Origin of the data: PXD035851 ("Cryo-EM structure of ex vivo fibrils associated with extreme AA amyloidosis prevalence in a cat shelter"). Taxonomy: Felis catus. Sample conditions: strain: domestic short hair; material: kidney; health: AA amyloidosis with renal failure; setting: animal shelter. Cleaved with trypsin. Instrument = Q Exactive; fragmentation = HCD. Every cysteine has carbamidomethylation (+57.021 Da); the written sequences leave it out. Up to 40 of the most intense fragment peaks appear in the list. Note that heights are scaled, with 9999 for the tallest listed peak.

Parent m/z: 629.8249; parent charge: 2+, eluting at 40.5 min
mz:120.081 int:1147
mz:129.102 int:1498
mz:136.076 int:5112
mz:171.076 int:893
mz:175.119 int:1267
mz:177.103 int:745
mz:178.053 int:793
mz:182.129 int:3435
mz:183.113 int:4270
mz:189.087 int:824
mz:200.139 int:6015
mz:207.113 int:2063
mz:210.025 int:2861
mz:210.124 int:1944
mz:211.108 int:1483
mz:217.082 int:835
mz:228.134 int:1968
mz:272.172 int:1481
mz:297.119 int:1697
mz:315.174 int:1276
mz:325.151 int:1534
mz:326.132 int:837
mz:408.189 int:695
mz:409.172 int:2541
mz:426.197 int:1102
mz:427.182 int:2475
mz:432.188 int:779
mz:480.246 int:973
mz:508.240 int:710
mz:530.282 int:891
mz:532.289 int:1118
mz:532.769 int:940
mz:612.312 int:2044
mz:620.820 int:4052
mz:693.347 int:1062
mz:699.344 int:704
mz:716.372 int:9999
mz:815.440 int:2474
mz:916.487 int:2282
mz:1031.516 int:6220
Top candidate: QVDTVSPPYPR
Assignment confidence: 0.99
PTMs: none | Calculated mass: 1257.6354 Da | Precursor mass error: -0.1 ppm | Explained intensity: 67% | Bonds covered: 8 of 10 | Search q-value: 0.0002 | Protein: SMB domain-containing protein (VTN, A0ABI8A335) | Position in protein: 443-453 | Order not fixed by the main ion series: Q1-V2, P8-Y9
Annotation:
mz,ion
136.08,immonium Y
175.12,y1
189.09,internal-DT-CO
200.14,a2
210.12,b2-H2O
211.11,b2-NH3
217.08,internal-DT
228.13,b2
272.17,y2
315.17,y5^2
325.15,b3-H2O
326.13,b3-NH3
426.20,b4-H2O
427.18,b4-NH3
532.29,y4
612.31,y5-NH3
620.82,prec-H2O^2
699.34,y6-NH3
716.37,y6
815.44,y7
916.49,y8
1031.52,y9